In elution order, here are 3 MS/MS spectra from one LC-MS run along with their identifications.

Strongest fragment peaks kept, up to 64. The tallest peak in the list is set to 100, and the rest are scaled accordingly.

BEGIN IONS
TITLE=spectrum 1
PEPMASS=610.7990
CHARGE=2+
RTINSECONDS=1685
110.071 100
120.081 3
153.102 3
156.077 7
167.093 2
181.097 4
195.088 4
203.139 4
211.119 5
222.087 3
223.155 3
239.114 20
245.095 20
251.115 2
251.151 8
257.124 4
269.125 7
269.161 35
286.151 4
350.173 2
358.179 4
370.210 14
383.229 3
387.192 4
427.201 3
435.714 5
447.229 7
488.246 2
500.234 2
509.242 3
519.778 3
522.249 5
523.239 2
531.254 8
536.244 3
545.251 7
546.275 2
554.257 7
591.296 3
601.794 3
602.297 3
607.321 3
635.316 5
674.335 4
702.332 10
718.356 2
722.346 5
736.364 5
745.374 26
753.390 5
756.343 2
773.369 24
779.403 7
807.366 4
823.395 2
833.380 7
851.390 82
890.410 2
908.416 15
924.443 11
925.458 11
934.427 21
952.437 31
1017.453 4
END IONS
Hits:
  ERTTFTDTHL (99%)
Formula: C52H81N15O19 | Calculated monoisotopic mass: 1219.5833 Da | Cleavages seen: 8 of 9 | Measured neutral mass: 1219.583 Da
Annotated peaks:
ion	m/z
H immonium	110.071
F immonium	120.081
int TH-CO	211.119
int TH	239.114
y2-H2O	251.151
b2-NH3	269.125
y2	269.161
b2	286.151
int TTF	350.173
y3	370.210
b4	488.246
b9-H2O²⁺	536.244
b9²⁺	545.251
y9²⁺	546.275
parent-H2O²⁺	601.794
parent-H2O²⁺ 13C	602.297
a5	607.321
b5	635.316
b6-H2O	718.356
b6	736.364
a7	823.395
b7-H2O	833.380
b7	851.390
a8	924.443
b8-H2O	934.427
b8	952.437

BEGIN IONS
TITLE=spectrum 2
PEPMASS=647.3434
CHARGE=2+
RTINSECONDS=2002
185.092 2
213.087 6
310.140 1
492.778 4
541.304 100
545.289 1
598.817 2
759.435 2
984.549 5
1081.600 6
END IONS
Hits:
  PDPPQGLRVESV (90%)
Formula: C56H92N16O19 | Calculated monoisotopic mass: 1292.6725 Da | Cleavages seen: 5 of 11 | Measured neutral mass: 1292.672 Da
Annotated peaks:
ion	m/z
a2	185.092
b2	213.087
b3	310.140
y9²⁺	492.778
y10²⁺	541.304
b10²⁺	545.289
y11²⁺	598.817
y7	759.435
y9	984.549
y10	1081.600

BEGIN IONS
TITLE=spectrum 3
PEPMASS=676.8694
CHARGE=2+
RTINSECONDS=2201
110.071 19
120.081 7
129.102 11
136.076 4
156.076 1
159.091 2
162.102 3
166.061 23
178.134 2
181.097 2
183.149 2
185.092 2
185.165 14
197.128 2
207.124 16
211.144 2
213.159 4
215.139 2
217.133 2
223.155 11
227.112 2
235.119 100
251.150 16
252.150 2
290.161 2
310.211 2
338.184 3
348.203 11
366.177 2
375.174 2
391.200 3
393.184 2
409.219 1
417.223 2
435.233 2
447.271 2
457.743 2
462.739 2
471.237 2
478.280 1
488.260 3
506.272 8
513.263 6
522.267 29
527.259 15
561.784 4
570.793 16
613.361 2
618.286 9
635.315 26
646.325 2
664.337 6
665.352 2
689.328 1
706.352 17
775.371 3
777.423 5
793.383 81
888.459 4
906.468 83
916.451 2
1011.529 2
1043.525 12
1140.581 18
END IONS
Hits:
  LVPHLSAPFSRE (99%)
Formula: C62H97N17O17 | Calculated monoisotopic mass: 1351.7248 Da | Cleavages seen: 6 of 11 | Measured neutral mass: 1351.724 Da
Annotated peaks:
ion	m/z
H immonium	110.071
F immonium	120.081
a2	185.165
int VP	197.128
int PH-CO	207.124
b2	213.159
int HL-CO	223.155
int PH	235.119
int HL	251.150
b3	310.211
int HLS	338.184
int PHL	348.203
int HLSA	409.219
int PHLS	435.233
b4	447.271
int PFSR	488.260
int PHLSA	506.272
y9-H2O²⁺	513.263
y9²⁺	522.267
y10-H2O²⁺	561.784
y10²⁺	570.793
y5-NH3	618.286
y5	635.315
y6-NH3	689.328
y6	706.352
y7-H2O	775.371
y7	793.383
y8-H2O	888.459
y8	906.468
y9	1043.525
y10	1140.581

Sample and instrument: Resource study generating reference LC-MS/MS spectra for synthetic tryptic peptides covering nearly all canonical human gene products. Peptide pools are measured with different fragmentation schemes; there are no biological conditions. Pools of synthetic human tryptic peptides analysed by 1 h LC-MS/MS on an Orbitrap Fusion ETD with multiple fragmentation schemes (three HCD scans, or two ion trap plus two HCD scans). Sample details: run type: standard. Fragment ions were generated by HCD. The sample consists of synthetic peptides.